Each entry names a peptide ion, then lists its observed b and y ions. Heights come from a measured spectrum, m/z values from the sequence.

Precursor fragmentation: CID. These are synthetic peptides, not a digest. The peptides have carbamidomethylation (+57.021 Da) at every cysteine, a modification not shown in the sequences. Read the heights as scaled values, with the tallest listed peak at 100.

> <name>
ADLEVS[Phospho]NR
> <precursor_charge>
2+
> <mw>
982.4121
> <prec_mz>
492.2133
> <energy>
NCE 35
m/z;INTENSITY;assignment
175.119;10;y1
187.071;9;b2
289.162;14;y2
300.155;26;b3
342.639;6;y5²⁺
399.181;100;y6²⁺
429.198;53;b4
456.160;94;y3
528.266;45;b5
555.229;76;y4
684.271;23;y5
695.265;4;b6
797.355;27;y6
809.308;6;b7

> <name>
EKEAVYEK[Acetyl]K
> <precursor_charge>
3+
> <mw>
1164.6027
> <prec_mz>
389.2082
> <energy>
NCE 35
m/z;INTENSITY;assignment
147.113;1;y1
223.634;2;y3²⁺
279.150;7;b5²⁺
305.166;100;y4²⁺
317.218;6;y2
354.700;4;y5²⁺
360.682;4;b6²⁺
446.261;40;y3
458.225;1;b4
557.293;5;b5
609.324;76;y4

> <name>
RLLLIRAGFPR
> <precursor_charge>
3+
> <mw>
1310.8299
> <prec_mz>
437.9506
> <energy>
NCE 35
m/z;INTENSITY;assignment
175.119;15;y1
270.192;12;b2
272.172;12;y2
274.153;6;y5²⁺
352.204;12;y6²⁺
383.277;50;b3
408.746;12;y7²⁺
418.795;50;b7²⁺
419.240;53;y3
447.306;12;b8²⁺
465.288;29;y8²⁺
476.262;32;y4
496.361;24;b4
520.840;74;b9²⁺
521.830;100;y9²⁺
547.299;56;y5
569.366;29;b10²⁺
578.372;53;y10²⁺
609.445;18;b5